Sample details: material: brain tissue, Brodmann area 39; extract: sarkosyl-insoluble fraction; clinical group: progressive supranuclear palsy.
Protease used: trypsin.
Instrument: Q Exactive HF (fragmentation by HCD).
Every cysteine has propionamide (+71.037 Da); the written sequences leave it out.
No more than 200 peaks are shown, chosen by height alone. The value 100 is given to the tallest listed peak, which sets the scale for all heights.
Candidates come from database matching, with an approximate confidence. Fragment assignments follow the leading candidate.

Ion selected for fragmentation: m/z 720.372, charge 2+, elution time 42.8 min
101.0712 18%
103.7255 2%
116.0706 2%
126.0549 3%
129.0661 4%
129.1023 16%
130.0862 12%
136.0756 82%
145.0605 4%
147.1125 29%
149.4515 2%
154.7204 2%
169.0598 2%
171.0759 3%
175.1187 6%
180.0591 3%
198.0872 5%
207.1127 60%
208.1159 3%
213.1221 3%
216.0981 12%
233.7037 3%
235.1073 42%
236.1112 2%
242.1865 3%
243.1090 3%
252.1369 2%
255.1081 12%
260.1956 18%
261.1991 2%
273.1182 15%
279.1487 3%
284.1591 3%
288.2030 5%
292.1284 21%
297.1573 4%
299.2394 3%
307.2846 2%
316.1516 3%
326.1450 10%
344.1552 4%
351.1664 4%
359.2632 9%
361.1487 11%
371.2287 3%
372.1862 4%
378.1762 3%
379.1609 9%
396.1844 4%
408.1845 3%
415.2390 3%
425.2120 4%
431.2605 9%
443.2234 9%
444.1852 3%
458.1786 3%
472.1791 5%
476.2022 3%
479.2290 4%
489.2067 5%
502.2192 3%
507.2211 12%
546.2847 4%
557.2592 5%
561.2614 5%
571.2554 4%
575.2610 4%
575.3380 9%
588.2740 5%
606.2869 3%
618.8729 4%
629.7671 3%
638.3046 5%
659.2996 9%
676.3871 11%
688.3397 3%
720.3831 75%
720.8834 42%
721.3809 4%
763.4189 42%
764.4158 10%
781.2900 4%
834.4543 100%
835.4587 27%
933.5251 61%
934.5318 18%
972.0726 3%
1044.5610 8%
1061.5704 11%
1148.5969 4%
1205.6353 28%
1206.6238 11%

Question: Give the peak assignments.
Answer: 147.11: y1 +K, 260.20: y2 +L, 359.26: y3 +V, 575.34: y5 +SE, 676.39: y6 +T, 763.42: y7 +S, 834.45: y8 +A, 933.53: y9 +V, 1205.64: y12 +GSQ, 235.11: b2 +YA, 292.13: b3 +G, 379.16: b4 +S, 507.22: b5 +Q, 606.29: b6 +V, 129.10: y1-H2O, 130.09: y1-NH3, 242.19: y2-H2O, 1044.56: y10-NH3, 361.15: b4-H2O, 489.21: b5-H2O, 588.27: b6-H2O, 207.11: a2, 351.17: a4, 129.07: int(AG), 145.06: int(GS), 198.09: int(SQ-H2O), 216.10: int(SQ), 255.11: int(GSQ-H2O), 273.12: int(GSQ), 316.15: int(SEV), 344.16: int(AGSQ), 372.19: int(GSQV), 101.07: immonium Q, 136.08: immonium Y, 208.12: a2 13C, 236.11: b2 13C, 261.20: y2 13C, 764.42: y7 13C, 835.46: y8 13C, 934.53: y9 13C

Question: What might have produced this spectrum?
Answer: YAGSQVASTSEVLK - 0.99

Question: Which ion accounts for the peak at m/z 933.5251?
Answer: The signal at m/z 933.5251 is annotated y9: the last 9 residues (VASTSEVLK), charge 1+.